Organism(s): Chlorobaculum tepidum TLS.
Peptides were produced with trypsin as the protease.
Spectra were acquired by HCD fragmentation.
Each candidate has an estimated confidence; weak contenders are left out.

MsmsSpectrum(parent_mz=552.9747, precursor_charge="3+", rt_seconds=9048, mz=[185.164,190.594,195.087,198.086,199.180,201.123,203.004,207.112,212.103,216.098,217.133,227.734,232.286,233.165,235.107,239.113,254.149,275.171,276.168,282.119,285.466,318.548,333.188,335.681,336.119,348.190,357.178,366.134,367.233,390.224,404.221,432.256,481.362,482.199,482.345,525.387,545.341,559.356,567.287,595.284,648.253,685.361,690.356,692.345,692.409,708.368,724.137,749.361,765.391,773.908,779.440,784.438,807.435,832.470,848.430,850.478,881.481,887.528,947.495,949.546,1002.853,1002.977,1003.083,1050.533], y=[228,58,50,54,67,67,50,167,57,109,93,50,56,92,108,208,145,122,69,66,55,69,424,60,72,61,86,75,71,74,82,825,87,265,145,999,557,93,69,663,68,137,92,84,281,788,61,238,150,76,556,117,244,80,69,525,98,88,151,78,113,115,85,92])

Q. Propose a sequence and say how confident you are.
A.
  THNEIIVASFLVGTR, very high, 99%

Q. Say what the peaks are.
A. 207.112 is int(SF-CO), 235.107 is int(SF), 239.113 is b2, 276.168 is y2, 333.188 is y3, 348.190 is int(SFL), 357.178 is int(NEI), 390.224 is y7^2+, 404.221 is b7^2+, 432.256 is y4, 482.199 is b4, 545.341 is y5, 567.287 is a5, 595.284 is b5, 690.356 is b6-H2O, 692.409 is y6, 708.368 is b6, 779.440 is y7, 807.435 is b7, 832.470 is y8-H2O, 850.478 is y8, 947.495 is b9-H2O, 949.546 is y9

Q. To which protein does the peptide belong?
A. 4-hydroxybutyrate coenzyme A transferase (cat2, Q8KGD9), residues 254 to 268.

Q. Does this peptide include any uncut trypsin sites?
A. None.

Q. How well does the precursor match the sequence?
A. The mass error is +1.7 ppm, as the calculated m/z is 552.9738.

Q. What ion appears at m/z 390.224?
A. Ion y7^2+ is the peak at m/z 390.224: the last 7 residues (SFLVGTR), charge 2+.